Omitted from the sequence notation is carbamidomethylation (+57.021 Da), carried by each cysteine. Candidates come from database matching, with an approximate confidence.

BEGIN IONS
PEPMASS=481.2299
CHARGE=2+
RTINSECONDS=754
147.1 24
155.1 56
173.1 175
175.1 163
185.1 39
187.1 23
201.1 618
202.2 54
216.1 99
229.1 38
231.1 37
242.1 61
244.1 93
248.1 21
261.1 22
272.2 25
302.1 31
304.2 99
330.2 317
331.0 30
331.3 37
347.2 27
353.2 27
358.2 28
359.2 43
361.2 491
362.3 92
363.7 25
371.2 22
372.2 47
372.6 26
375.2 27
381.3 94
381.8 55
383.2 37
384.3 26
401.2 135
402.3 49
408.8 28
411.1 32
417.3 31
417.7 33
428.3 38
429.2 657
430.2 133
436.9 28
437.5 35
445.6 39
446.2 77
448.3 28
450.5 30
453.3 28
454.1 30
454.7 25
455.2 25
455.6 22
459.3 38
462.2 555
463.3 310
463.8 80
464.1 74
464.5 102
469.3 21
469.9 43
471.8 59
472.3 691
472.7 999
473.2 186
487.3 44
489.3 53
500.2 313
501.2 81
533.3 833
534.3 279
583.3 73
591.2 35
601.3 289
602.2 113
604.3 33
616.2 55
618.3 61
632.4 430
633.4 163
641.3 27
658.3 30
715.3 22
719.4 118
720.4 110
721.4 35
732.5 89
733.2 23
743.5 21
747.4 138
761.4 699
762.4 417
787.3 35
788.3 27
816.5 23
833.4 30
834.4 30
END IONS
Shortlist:
#1 AEEVATGER (0.99)
Modifications: none; Elemental formula: C38H64N12O17; Protein match: Protein kinase domain-containing protein (AB1Y20_001754, A0AB34KEG3); Position in protein: 41-49; Measured neutral mass: 960.445 Da
Marked peaks: 173.1 is a2 | 175.1 is y1 | 201.1 is b2 | 304.2 is y2 | 330.2 is b3 | 361.2 is y3 | 362.3 is y3 isotope | 381.3 is y7 2+ | 401.2 is a4 | 429.2 is b4 | 430.2 is b4 isotope | 462.2 is y4 | 472.7 is p-H2O 2+ | 500.2 is b5 | 501.2 is b5 isotope | 533.3 is y5 | 534.3 is y5 isotope | 583.3 is b6-H2O | 601.3 is b6 | 602.2 is b6 isotope | 632.4 is y6 | 633.4 is y6 isotope | 658.3 is b7 | 761.4 is y7 | 762.4 is y7 isotope

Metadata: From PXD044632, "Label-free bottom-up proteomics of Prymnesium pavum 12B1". This sample is of Prymnesium parvum origin. Conditions of this sample: strain: 12B1; material: lyophilized cell pellet; extract: tryptic peptides (urea/SDS lysate). The protease used was trypsin. How were the spectra acquired? On Orbitrap Fusion, using CID. Fragment tolerance: 0.5 m/z.